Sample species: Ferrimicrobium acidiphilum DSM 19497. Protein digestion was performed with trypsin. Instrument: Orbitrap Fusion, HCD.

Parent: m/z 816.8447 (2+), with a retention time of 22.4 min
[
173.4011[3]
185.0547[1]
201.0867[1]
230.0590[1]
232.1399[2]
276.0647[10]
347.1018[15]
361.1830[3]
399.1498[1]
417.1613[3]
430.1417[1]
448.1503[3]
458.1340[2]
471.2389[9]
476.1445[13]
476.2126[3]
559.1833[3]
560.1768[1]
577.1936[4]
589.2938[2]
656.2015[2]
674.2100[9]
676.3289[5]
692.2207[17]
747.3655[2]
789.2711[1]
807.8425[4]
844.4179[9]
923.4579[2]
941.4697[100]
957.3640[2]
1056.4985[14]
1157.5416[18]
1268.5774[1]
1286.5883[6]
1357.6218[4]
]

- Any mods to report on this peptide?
  Yes, list carbamidomethylation on C1 and deamidation on N6.

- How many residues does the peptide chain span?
  Residues: 15.

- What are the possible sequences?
  C(+57.02)DAETN(+0.98)PPASIDEGR (prob. 0.99)

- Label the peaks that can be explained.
  201.09 internal AE; 232.14 y2; 276.06 b2; 347.10 b3; 361.18 y3; 417.16 internal DAET; 448.15 a4; 458.13 b4-18; 471.24 y9^2; 476.14 b4; 476.21 y4; 559.18 b5-18; 577.19 b5; 589.29 y5; 674.21 b6-18; 676.33 y6; 692.22 b6; 747.37 y7; 789.27 b7; 807.84 prec-18^2; 844.42 y8; 923.46 y9-18; 941.47 y9; 957.36 b9; 1056.50 y10; 1157.54 y11; 1268.58 y12-18; 1286.59 y12; 1357.62 y13

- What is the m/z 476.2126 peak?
  m/z 476.2126, ion y4, the last 4 residues (DEGR), charge 1+.